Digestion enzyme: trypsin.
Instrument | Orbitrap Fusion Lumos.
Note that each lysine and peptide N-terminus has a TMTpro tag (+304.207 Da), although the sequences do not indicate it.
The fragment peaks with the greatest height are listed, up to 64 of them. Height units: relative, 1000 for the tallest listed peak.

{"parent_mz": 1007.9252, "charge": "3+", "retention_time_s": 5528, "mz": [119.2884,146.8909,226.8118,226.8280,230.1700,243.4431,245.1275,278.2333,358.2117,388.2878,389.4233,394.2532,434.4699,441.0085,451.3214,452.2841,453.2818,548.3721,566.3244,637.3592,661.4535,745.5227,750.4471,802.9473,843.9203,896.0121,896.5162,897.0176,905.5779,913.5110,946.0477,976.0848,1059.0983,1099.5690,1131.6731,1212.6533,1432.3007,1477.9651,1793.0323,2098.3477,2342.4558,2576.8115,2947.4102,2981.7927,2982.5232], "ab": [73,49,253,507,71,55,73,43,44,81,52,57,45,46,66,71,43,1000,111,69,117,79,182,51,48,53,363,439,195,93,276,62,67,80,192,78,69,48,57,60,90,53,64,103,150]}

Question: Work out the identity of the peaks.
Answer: 451.3214 (y1) | 548.3721 (y2) | 661.4535 (y3) | 905.5779 (y5) | 1131.6731 (y7) | 452.2841 (b1) | 566.3244 (b2) | 637.3592 (b3) | 750.4471 (b4) | 913.5110 (b5) | 1099.5690 (b7) | 1212.6533 (b8) | 896.5162 (b10^2) | 946.0477 (b11^2) | 1059.0983 (b13^2) | 245.1275 (internal-PF) | 358.2117 (internal-PFI) | 897.0176 (b10^2 M+1)

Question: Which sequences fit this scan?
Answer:
1) FNALYGEIFKVPEPFIPK: 99%

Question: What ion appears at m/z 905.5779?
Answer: m/z 905.5779 = y5; the last 5 residues (PFIPK), charge 1+.